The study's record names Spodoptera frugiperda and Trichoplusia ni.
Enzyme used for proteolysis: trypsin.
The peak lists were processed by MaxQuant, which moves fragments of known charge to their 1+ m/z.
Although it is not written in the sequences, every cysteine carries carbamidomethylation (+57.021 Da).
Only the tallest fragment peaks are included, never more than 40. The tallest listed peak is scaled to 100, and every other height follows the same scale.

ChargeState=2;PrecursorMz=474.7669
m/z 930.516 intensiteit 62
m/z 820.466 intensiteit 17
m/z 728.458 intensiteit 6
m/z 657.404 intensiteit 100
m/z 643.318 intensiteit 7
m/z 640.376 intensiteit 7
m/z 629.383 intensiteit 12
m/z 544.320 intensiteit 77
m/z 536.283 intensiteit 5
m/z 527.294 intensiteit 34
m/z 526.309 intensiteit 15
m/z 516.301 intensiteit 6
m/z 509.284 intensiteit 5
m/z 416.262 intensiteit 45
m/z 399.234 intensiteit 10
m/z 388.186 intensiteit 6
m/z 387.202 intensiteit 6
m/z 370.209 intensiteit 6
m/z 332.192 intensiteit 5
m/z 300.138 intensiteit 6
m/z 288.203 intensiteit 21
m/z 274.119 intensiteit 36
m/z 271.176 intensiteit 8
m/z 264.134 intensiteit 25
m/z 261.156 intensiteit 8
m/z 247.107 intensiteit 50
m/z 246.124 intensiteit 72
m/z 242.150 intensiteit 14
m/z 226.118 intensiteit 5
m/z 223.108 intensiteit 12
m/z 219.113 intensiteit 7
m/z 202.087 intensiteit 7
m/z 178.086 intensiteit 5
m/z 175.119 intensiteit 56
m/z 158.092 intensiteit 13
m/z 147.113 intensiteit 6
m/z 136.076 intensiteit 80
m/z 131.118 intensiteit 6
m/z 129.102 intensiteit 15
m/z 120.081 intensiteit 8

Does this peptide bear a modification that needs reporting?
Nope.

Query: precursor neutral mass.
A neutral mass of 947.519 Da follows from (m/z − 1.00728) × 2.

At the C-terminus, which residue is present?
Arginine, R.

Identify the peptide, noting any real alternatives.
QYLQQLR, probability 0.99

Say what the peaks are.
657.404 y5+, 136.076 Y immonium, 544.320 y4+, 175.119 y1+, 416.262 y3+, 274.119 b2-H2O+, 527.294 y4-NH3+, 264.134 a2+, 288.203 y2+, 820.466 y6+, 526.309 y4-H2O+, 242.150 int LQ, 158.092 y1-NH3+, 399.234 y3-NH3+, 271.176 y2-NH3+, 640.376 y5-NH3+, 643.318 b5-H2O+, 388.186 b3-NH3+, 370.209 int LQQ, 387.202 b3-H2O+

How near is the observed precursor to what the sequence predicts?
The m/z calculates to 474.7667, so the error is +0.4 ppm.

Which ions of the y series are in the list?
y1, y2, y3, y4, y5 and y6.

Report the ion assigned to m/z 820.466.
The signal at m/z 820.466 corresponds to y6+, namely the last 6 residues (YLQQLR), charge 1+.